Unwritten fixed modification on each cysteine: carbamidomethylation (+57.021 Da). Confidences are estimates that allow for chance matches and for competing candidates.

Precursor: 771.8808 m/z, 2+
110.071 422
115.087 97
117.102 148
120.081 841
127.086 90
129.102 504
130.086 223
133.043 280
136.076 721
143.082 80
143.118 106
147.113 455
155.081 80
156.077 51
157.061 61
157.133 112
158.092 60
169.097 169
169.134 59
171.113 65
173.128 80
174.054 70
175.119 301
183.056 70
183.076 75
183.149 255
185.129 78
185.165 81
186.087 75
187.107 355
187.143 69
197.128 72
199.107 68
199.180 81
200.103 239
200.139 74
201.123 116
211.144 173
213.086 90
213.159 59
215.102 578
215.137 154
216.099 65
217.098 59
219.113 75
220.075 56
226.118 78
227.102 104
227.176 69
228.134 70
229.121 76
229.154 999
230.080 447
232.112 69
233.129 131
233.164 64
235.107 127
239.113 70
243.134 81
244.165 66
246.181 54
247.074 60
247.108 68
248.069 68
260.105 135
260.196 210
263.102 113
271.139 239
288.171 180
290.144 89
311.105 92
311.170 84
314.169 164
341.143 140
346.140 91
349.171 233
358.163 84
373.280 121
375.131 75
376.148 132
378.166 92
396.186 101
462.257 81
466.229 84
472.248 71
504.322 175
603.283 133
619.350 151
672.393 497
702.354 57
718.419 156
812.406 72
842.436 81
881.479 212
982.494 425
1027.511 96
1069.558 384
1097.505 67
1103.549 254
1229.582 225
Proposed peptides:
#1 VDVCSTYVDMLLK	99%
Error: +0.1 ppm; Intensity explained: 32%; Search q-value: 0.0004; Order not fixed by the main ion series: V1-D2, S5-T6
Explained peaks: 129.102 = y1-H2O, 130.086 = y1-NH3, 133.043 = imm. C(cam), 136.076 = imm. Y, 147.113 = y1, 187.107 = a2, 215.102 = b2, 260.196 = y2, 314.169 = b3, 346.140 = internal VDM, 373.280 = y3, 375.131 = internal DVC, 378.166 = internal YVD, 504.322 = y4, 619.350 = y5, 718.419 = y6, 881.479 = y7, 1069.558 = y9, 1229.582 = y10

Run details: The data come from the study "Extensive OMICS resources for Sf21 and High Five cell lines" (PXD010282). The study's record names Spodoptera frugiperda and Trichoplusia ni. Recorded for this sample: strain: Sf21; material: cells; extract: tryptic peptides, high pH reversed-phase prefractionated; method: MaxQuant Andromeda peak list, HCD FTMS. The protein sample was treated with trypsin for digestion. Charge deconvolution was applied to those fragments whose charge was readable.